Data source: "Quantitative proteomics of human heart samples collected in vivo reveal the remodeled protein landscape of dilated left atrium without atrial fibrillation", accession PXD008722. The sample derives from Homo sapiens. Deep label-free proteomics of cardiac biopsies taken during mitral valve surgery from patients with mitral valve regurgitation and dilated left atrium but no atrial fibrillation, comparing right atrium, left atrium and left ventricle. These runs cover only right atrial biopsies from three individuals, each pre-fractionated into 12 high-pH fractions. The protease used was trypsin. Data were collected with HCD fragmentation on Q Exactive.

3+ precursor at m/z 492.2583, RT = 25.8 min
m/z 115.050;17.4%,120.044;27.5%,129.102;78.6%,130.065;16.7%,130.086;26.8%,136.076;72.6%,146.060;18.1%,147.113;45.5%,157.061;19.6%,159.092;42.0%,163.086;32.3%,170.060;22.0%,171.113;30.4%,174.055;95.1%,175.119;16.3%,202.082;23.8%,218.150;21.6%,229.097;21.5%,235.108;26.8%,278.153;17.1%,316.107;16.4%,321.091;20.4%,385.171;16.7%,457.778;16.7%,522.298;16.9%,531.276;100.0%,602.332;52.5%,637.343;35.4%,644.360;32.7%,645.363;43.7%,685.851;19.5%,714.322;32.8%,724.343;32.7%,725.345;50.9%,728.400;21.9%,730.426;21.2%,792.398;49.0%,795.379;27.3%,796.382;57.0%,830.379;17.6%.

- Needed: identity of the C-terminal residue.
  Lysine, K.

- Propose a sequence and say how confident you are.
  SNTEEALKGGPLMK (99%)

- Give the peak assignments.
  129.102: y1-H2O
130.086: y1-NH3
147.113: y1
202.082: b2
278.153: y2
457.778: y9^2+
522.298: y10^2+
602.332: y6
637.343: y12^2+
685.851: y13-NH3^2+
730.426: y7

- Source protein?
  A-kinase anchor protein 13 (AKAP13, Q12802), residues 2409 to 2422.

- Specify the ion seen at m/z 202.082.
  Ion b2 is the peak at m/z 202.082: the first 2 residues (SN), charge 1+.

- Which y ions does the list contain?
  y1, y2, y6, y7, y9, y10 and y12.

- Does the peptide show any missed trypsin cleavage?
  Missed after K8; count 1.